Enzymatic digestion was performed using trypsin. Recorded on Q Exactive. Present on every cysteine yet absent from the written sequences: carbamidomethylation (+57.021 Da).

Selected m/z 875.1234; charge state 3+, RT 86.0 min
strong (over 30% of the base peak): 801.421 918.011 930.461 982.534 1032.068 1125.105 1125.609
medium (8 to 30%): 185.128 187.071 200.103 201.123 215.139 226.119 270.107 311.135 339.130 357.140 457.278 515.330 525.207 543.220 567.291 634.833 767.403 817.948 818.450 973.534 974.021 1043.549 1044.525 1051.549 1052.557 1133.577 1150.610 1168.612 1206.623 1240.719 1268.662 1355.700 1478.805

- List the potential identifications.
  * EGTSWVESLRPLPGALEGNDQVLR (prob. 0.99)

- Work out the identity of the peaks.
  185.13 int. AL, 187.07 b2+, 201.12 int. SL, 226.12 int. PGA, 270.11 b3-H2O+, 357.14 b4-H2O+, 515.33 y4+, 543.22 b5-H2O+, 634.83 y12++, 801.42 y7+, 817.95 y15++, 818.45 y15++ isotope, 918.01 y17++, 930.46 y8+, 973.53 y18-H2O++, 974.02 y18-NH3++, 982.53 y18++, 1032.07 y19++, 1043.55 y9+, 1125.11 y20++, 1125.61 y20++ isotope, 1168.61 y21++, 1268.66 y12+, 1355.70 b12+, 1478.81 y14+

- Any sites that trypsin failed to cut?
  Missed cleavages: none.

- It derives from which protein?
  WD domain G-beta repeat protein (MXAN_1658, Q1DBR3), residues 95 to 118.